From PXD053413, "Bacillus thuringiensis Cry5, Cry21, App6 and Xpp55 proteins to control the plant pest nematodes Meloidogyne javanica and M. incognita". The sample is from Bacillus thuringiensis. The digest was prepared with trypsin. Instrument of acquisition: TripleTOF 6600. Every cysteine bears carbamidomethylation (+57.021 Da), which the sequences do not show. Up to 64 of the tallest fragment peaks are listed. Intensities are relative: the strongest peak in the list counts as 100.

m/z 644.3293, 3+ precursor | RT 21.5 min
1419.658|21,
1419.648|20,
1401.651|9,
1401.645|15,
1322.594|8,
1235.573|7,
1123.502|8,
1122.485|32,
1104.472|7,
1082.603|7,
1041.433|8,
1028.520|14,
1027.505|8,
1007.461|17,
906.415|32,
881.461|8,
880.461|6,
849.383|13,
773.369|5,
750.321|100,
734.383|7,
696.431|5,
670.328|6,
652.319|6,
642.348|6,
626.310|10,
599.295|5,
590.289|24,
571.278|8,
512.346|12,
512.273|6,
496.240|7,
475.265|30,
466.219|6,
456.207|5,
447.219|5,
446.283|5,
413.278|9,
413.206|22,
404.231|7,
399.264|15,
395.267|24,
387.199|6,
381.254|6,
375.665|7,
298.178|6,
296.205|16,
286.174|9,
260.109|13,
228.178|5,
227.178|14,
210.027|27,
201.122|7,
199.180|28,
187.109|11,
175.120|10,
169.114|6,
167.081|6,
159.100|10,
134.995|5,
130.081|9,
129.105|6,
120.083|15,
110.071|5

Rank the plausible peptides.
LISVVPSIDTGVCDAQTR (confidence 0.90)

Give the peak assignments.
175.12 y1, 187.11 SV internal, 199.18 a2, 227.18 b2, 260.11 VC internal, 298.18 PSI internal, 375.67 y6++, 387.20 y3-NH3, 395.27 b4-H2O, 399.26 ISVV internal, 404.23 y3, 413.21 PSID internal, 413.28 b4, 475.27 y4, 512.35 b5, 571.28 PSIDTG internal, 590.29 y5, 696.43 b7, 750.32 y6, 849.38 y7, 906.42 y8, 1007.46 y9, 1082.60 b11, 1104.47 y10-H2O, 1122.49 y10, 1235.57 y11, 1322.59 y12, 1401.65 y13-H2O, 1419.65 y13